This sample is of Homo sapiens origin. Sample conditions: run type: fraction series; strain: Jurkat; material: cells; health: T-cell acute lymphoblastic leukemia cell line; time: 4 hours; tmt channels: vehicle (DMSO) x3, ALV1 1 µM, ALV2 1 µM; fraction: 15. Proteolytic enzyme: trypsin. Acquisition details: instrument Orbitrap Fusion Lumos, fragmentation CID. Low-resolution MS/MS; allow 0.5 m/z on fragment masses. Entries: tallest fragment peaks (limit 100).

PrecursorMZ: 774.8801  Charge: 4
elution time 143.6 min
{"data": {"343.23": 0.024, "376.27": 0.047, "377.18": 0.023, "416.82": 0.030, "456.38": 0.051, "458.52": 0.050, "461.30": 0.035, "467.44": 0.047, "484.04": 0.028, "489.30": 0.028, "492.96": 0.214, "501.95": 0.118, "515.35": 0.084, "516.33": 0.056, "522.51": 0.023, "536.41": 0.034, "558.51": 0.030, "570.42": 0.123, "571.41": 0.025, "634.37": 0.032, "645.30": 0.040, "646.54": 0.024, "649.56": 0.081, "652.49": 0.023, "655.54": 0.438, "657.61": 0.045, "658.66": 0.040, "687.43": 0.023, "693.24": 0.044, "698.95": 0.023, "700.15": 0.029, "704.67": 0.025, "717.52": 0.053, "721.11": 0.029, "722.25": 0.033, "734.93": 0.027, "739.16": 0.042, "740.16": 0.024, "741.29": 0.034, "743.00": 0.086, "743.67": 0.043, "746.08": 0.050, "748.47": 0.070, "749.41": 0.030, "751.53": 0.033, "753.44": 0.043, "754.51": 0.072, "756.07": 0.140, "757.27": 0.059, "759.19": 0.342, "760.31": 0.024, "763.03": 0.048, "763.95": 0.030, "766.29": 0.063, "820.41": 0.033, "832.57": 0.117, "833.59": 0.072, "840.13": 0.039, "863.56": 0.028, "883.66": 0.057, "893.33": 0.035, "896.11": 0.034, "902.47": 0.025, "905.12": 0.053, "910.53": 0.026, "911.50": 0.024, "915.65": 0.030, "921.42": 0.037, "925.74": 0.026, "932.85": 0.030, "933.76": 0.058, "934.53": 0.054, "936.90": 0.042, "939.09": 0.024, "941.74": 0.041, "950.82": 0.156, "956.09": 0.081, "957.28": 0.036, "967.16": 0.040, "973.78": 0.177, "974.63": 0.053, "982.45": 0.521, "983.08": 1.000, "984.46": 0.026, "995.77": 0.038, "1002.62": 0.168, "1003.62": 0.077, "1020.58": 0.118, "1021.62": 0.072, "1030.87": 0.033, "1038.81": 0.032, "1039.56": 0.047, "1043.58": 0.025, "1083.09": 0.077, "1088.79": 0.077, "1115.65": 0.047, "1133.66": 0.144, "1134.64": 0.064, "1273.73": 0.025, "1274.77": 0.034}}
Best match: (tmt)-IINFDTSLPTSHTYLGADM(ox)EEFHGR
How sure: high, 99%
Other possibilities: none in contention
Modified residues: a TMT 6/10/11-plex tag on the N-terminus and oxidation on M19
Molecular formula: C134[13C]4H207N34[15N]O44S
Precursor mass error: +1.7 ppm
Source protein: Protein cereblon (CRBN, Q96SW2)
Species: Homo sapiens
Residues the ladder does not order: T6-S7, P9-D18, M19-E20, E21-H23, G24-R25
Peak assignments: 343.23 is b1; 456.38 is b2; 570.42 is b3; 571.41 is b3 iso1; 645.30 is y5; 649.56 is y17-H2O(3+); 655.54 is y17(3+); 717.52 is b4; 756.07 is y20(3+); 832.57 is b5; 833.59 is b5 iso1; 921.42 is y7; 956.09 is b23(3+); 973.78 is y17-H2O(2+) or y17-NH3(2+); 982.45 is y17(2+); 1002.62 is b7-H2O; 1020.58 is b7; 1021.62 is b7 iso1; 1133.66 is b8; 1134.64 is b8 iso1